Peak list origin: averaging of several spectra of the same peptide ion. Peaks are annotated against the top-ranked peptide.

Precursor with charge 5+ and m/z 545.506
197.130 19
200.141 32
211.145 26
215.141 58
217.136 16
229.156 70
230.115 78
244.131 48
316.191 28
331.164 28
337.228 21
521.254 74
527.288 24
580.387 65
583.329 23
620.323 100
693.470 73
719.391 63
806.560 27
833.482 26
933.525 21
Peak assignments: 197.130 [int(TL-H2O)] | 211.145 [int(PL)] | 215.141 [int(TL)] | 521.254 [y(4)+] | 580.387 [b(6)+] | 620.323 [y(5)+] | 693.470 [b(7)+] | 719.391 [y(6)+] | 806.560 [b(8)+] | 933.525 [y(8)+]
Peptide candidates: {"AGKPLLIIAEDVEGEALATLVVNTMR": "fairly confident"}
Theoretical neutral mass: 2722.4939 Da; Matched intensity: 57%; Backbone bonds with an ion: 7 of 25; Species: Escherichia coli; Residues whose order the peaks leave open: A1-L6, A9-A18, T19-L20, N23-R26

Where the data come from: The sample was taken from Escherichia coli. Which fragmentation method? HCD.